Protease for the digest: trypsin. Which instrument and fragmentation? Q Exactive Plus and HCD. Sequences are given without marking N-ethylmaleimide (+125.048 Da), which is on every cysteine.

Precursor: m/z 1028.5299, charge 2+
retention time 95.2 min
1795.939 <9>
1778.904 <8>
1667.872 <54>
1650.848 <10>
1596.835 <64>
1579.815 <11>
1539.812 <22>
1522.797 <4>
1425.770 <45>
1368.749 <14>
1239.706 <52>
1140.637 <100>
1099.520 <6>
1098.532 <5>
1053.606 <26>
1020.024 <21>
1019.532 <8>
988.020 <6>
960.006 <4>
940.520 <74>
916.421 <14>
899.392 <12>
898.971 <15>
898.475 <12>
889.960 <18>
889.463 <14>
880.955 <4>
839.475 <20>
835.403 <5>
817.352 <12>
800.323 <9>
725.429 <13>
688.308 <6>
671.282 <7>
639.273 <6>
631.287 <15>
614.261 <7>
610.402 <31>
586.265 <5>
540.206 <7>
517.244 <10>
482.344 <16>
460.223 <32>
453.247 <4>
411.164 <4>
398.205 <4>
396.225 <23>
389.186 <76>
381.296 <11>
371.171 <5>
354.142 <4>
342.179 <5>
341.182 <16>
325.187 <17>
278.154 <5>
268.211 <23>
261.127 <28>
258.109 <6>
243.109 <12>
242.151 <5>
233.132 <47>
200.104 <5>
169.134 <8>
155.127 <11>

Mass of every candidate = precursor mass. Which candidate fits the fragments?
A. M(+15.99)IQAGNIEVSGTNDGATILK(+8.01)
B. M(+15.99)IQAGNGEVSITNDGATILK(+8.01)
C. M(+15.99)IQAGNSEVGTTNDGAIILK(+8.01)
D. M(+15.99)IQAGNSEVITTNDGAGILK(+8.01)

Answer: B (M(+15.99)IQAGNGEVSITNDGATILK(+8.01)). b and y ion matches: 19 for A, 26 for B, 15 for C and 14 for D.

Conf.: very strong, 99%
Interpreted peaks: 155.127 (y1), 200.104 (internal QA), 233.132 (a2), 242.151 (internal IQ), 243.109 (internal AGN), 261.127 (b2), 268.211 (y2), 325.187 (b3-CH4SO), 371.171 (internal QAGN), 381.296 (y3), 389.186 (b3), 396.225 (b4-CH4SO), 453.247 (b5-CH4SO), 460.223 (b4), 482.344 (y4), 517.244 (b5), 610.402 (y6), 614.261 (b6-NH3), 631.287 (b6), 671.282 (b7-NH3), 688.308 (b7), 725.429 (y7), 800.323 (b8-NH3), 817.352 (b8), 839.475 (y8), 889.463 (y18-H2O²⁺), 889.960 (y18-NH3²⁺), 898.475 (y18²⁺), 898.971 (y18²⁺+i), 899.392 (b9-NH3), 916.421 (b9), 940.520 (y9), 1019.532 (p-H2O²⁺), 1020.024 (p-NH3²⁺), 1053.606 (y10), 1098.532 (b11-H2O), 1099.520 (b11-NH3), 1140.637 (y11), 1239.706 (y12), 1368.749 (y13), 1425.770 (y14), 1522.797 (y15-NH3), 1539.812 (y15), 1579.815 (y16-NH3), 1596.835 (y16), 1650.848 (y17-NH3), 1667.872 (y17), 1778.904 (y18-NH3), 1795.939 (y18)